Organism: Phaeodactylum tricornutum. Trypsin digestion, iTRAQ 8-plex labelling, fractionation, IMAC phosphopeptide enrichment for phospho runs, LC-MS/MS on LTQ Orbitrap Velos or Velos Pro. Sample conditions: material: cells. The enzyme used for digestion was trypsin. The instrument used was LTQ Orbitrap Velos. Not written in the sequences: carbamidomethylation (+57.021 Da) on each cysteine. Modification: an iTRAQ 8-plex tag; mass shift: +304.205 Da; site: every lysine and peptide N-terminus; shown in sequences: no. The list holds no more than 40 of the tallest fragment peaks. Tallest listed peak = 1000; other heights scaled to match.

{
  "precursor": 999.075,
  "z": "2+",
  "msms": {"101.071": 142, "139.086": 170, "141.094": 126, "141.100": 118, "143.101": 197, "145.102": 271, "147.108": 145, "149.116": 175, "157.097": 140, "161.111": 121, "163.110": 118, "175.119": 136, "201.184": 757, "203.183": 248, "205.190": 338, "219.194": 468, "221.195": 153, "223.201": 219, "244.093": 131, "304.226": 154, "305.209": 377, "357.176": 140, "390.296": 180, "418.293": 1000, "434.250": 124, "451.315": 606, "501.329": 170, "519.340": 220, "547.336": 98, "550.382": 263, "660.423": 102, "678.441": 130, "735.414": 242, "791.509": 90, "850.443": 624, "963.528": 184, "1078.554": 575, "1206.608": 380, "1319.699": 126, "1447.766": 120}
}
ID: LTTDDLDQLQVK
Estimated probability: 0.99
Modifications: only the fixed ones | Formula: C73[13C]14H149N21[15N]2O29 | Matched intensity: 56% | Bonds covered: 10 of 11 | Protein: 26S proteasome regulatory subunit Rpn7 N-terminal domain-containing protein (PTTT1_LOCUS26350, A0A8J9X5J5) | Residues: 100-111 | Taxon: Phaeodactylum tricornutum | Neutral mass: 1996.135 Da | Order taken from the database: T3-D4
Labelled peaks:
- imm. Q, 101.071
- internal DQ, 244.093
- intact tag, 305.209
- internal LDQ, 357.176
- a1+, 390.296
- b1+, 418.293
- y1+, 451.315
- b2-H2O+, 501.329
- b2+, 519.340
- y2+, 550.382
- y3+, 678.441
- b4+, 735.414
- b5+, 850.443
- b6+, 963.528
- b7+, 1078.554
- b8+, 1206.608
- b9+, 1319.699
- b10+, 1447.766